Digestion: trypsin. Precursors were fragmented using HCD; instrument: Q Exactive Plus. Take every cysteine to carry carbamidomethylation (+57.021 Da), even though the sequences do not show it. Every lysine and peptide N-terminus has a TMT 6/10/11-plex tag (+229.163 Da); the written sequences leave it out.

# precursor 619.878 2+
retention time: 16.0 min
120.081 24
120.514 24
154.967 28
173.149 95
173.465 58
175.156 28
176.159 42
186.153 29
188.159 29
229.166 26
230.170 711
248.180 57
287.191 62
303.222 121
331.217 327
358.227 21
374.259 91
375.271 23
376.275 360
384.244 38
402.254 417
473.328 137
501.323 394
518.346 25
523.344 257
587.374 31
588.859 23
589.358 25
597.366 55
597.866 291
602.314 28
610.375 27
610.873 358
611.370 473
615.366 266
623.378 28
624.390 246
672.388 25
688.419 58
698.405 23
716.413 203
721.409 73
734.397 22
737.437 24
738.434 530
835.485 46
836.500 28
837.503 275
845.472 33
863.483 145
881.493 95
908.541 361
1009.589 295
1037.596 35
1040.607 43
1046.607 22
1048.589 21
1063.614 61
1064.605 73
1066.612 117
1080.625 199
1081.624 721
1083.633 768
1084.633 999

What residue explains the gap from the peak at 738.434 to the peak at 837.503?
For a gap of 99.069, the match is valine (V), with residue mass 99.068.

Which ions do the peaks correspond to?
y1 at 376.275, y2 at 523.344, y3 at 624.390, y4 at 738.434, y5 at 837.503, y6 at 908.541, b1 at 331.217, b2 at 402.254, b3 at 501.323, b4 at 615.366, b5 at 716.413, b6 at 863.483, y4-NH3 at 721.409, b2-H2O at 384.244, b5-H2O at 698.405, b6-H2O at 845.472, a1 at 303.222, a2 at 374.259, a3 at 473.328, a4 at 587.374, a5 at 688.419, a6 at 835.485, prec-H2O^2 at 610.873, prec-NH3^2 at 611.370, imm F at 120.081, whole tag at 230.170

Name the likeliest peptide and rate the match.
TAVNTFK (near certain)